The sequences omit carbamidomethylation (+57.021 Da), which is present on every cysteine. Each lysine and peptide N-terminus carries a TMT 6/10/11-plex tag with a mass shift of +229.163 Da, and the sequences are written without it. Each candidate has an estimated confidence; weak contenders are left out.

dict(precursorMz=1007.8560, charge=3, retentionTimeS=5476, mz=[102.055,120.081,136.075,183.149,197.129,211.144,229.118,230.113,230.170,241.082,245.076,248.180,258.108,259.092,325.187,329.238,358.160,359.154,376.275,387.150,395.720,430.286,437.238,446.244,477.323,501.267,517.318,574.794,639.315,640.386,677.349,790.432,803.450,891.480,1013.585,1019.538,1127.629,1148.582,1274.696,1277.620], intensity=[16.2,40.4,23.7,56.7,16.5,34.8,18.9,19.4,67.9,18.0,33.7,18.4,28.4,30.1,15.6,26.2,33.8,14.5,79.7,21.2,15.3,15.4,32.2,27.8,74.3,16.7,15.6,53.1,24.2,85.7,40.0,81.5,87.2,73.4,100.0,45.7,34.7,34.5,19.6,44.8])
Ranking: {"VTSCLTQEELDELFNPIYYTK": 0.50, "VTSCLTQEEIDELFNPIYYTK": 0.50}
The I/L forms fit the peaks equally well.
Fragment ions, taking the likeliest candidate:
102.055,imm. E
120.081,imm. F
136.075,imm. Y
183.149,internal PI-CO
211.144,internal PI
229.118,internal LD
230.113,internal TQ
230.170,whole tag
241.082,internal EE-H2O
245.076,internal DE
258.108,internal QE
259.092,internal EE
325.187,internal NPI
329.238,b1
358.160,internal ELD
359.154,internal TQE
376.275,y1
387.150,internal QEE
430.286,b2
477.323,y2
517.318,b3
640.386,y3
677.349,b4
790.432,b5
803.450,y4
891.480,b6
1013.585,y6
1019.538,b7
1127.629,y7
1148.582,b8
1274.696,y8
1277.620,b9

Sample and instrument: Protease used: trypsin. Fragmentation was carried out by HCD, with Q Exactive as the instrument.